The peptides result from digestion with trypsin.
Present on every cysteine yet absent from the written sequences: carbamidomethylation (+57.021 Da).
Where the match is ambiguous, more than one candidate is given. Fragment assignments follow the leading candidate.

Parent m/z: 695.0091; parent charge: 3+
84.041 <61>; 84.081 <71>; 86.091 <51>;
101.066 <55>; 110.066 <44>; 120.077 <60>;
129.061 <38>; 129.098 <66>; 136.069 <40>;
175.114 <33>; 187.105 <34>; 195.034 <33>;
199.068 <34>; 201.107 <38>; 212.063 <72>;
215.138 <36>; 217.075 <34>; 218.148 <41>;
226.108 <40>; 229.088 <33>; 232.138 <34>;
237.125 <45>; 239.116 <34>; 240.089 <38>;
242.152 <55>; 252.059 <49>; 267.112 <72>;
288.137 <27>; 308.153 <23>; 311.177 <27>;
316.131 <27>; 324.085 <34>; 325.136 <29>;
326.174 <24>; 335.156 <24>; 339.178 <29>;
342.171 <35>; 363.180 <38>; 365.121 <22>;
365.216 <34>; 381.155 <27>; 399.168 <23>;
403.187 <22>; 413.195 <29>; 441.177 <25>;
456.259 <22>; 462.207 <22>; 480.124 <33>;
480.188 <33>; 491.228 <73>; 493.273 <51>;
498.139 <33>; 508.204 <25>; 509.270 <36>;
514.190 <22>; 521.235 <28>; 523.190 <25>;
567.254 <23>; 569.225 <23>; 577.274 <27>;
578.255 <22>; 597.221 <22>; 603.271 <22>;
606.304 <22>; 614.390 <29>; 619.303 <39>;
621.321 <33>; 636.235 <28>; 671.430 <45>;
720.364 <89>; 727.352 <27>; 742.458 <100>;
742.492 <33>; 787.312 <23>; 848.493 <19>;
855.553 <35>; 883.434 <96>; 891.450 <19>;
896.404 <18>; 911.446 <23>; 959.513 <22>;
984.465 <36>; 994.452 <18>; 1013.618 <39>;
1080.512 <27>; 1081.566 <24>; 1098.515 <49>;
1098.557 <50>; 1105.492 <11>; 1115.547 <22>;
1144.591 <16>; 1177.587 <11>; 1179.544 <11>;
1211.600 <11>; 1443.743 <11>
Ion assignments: 175.11 -> y1 +R, 232.14 -> y2 +G, 363.18 -> y3 +M, 491.23 -> y4 +Q, 619.30 -> y5 +Q, 720.36 -> y6 +T, 883.43 -> y7 +Y, 984.47 -> y8 +T, 1098.52 -> y9 +N, 1211.60 -> y10 +L, 606.30 -> y10^2+, 229.09 -> b2 +NN, 316.13 -> b3 +S, 1080.51 -> y9-H2O, 212.06 -> b2-NH3, 399.17 -> b4-H2O, 514.19 -> b5-H2O, 727.35 -> b7-NH3, 1081.57 -> b10-H2O, 201.11 -> a2, 288.14 -> a3, 403.19 -> internal-STDV, 521.24 -> internal-YTQQ
Suggested sequence: NNSTDVLQLNTYTQQMGR 0.99
Modifications: none
Monoisotopic mass: 2081.9800 Da
Mass error: +12.2 ppm
Intensity explained: 27%
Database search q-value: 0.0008
Neutral mass: 2082.005 Da
Stretches of unproven order: T4-Q8